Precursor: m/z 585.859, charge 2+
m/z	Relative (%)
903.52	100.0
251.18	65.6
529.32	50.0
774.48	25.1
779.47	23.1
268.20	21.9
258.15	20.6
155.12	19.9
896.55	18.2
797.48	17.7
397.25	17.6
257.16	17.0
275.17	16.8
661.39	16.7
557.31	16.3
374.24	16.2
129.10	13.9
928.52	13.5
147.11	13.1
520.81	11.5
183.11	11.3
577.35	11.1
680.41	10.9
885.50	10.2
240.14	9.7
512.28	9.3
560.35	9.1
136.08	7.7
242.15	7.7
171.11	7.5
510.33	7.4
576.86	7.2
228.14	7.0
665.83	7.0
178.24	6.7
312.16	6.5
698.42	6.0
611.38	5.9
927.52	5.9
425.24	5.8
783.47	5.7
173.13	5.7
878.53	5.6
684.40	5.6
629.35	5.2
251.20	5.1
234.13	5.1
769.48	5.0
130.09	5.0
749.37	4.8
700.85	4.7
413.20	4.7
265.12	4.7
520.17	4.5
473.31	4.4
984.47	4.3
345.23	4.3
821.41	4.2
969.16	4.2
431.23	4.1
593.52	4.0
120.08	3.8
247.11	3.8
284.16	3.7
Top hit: [+26.0157]-IKELTSVVQK [85%]; alternatively another sequence or form [15%]
Calculated mass: 1169.7020 Da; Backbone bonds with an ion: 8 of 9; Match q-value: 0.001; Source protein: Small ribosomal subunit protein uS3 (rps-3, P48152); Residues whose order the peaks leave open: I1-K2
Ion assignments: y1-H2O 129.10; y1-NH3 130.09; y1 147.11; internal-VQ 228.14; b2-NH3 251.18; y2-H2O 257.16; y2-NH3 258.15; b2 268.20; y2 275.17; y3 374.24; b3 397.25; y4 473.31; b4 510.33; y5 560.35; prec-H2O++ 576.86; prec-NH3++ 577.35; b5 611.38; y6 661.39; b6-H2O 680.41; b6 698.42; y7 774.48; b7-H2O 779.47; b7 797.48; b8-H2O 878.53; y8-H2O 885.50; b8 896.55; y8 903.52

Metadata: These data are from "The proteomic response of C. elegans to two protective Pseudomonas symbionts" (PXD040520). The analysed material came from Caenorhabditis elegans. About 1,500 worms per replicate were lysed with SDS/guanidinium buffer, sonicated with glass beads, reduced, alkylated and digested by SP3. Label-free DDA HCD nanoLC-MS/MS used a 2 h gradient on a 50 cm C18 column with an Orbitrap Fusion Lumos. Enzyme: trypsin. Precursors were fragmented using HCD; instrument: Orbitrap Fusion Lumos.